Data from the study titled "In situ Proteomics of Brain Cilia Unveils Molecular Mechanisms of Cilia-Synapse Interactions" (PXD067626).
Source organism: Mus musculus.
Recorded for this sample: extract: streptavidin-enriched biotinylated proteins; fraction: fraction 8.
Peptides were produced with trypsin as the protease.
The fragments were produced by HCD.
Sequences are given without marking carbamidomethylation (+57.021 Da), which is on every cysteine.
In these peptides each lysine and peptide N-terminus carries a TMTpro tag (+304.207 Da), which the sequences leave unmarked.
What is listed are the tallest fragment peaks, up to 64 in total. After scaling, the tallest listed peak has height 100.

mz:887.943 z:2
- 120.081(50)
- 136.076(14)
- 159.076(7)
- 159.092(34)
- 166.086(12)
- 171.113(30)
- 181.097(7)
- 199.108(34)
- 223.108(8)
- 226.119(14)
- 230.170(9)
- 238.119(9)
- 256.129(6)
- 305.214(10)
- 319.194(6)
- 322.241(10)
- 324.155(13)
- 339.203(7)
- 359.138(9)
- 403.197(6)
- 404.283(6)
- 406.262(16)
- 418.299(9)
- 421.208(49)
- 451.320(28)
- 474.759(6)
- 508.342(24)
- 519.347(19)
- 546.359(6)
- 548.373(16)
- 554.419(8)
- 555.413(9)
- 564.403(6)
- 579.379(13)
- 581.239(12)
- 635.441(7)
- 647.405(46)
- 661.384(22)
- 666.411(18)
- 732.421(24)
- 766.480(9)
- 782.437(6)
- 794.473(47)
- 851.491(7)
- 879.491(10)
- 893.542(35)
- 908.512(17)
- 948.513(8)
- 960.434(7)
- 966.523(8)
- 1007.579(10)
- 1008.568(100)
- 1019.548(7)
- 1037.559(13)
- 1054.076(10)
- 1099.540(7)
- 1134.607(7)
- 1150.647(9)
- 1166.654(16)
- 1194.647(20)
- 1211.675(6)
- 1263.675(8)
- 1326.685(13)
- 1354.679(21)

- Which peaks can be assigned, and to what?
  166.086 = y1+ +F, 223.108 = y2+ +G, 324.155 = y3+ +T, 421.208 = y4+ +P, 581.239 = y5+ +C, 406.262 = b1+ +T, 519.347 = b2+ +I, 647.405 = b3+ +Q, 794.473 = b4+ +F, 893.542 = b5+ +V, 1008.568 = b6+ +D, 1194.647 = b7+ +W, 1354.679 = b8+ +C, 403.197 = y4-H2O+, 766.480 = a4+, 1166.654 = a7+, 1326.685 = a8+, 159.076 = int(TG), 171.113 = int(PT-CO), 181.097 = int(PT-H2O), 199.108 = int(PT), 238.119 = int(PTG-H2O), 256.129 = int(PTG), 359.138 = int(CPT), 120.081 = immonium F, 159.092 = immonium W, 305.214 = whole tag

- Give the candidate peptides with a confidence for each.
  TIQFVDWCPTGF (confidence 0.99)